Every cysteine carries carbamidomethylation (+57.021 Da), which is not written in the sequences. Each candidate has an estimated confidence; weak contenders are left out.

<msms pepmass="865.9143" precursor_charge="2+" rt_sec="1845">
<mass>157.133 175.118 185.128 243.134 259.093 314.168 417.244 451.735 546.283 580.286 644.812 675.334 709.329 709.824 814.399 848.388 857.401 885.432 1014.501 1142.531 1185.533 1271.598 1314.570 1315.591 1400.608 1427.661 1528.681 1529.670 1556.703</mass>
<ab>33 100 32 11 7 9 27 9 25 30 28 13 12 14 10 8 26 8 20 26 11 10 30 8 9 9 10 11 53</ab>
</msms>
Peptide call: ALEEEQEAREELER
Conf.: confident
Could also be: none close
Precursor mass error: +1.3 ppm
Bond coverage: 10 of 13
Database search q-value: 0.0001
Source protein: Myosin-14 (MYH14, Q7Z406)
Organism: Homo sapiens
Order not shown by the fragments: A1-L2, Q6-E7, A8-R9
Fragment annotation: y1 = 175.118 | y3 = 417.244 | y4 = 546.283 | y5 = 675.334 | y7^2+ = 451.735 | y9^2+ = 580.286 | y10^2+ = 644.812 | y11^2+ = 709.329 | b2 = 185.128 | b3 = 314.168 | b10 = 1185.533 | b11 = 1314.570 | b12 = 1427.661 | b13 = 1556.703 | y6-17 = 814.399 | y7-17 = 885.432 | y9-17 = 1142.531 | y12-18 = 1528.681 | y12-17 = 1529.670 | a2 = 157.133 | precursor-17^2+ = 857.401 | int. LE = 243.134 | int. EE = 259.093 | y11^2+ M+1 = 709.824

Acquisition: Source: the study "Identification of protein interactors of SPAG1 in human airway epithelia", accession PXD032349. The sample was prepared from Homo sapiens. The enzyme used for digestion was trypsin. Instrument: Q Exactive HF (fragmentation by HCD).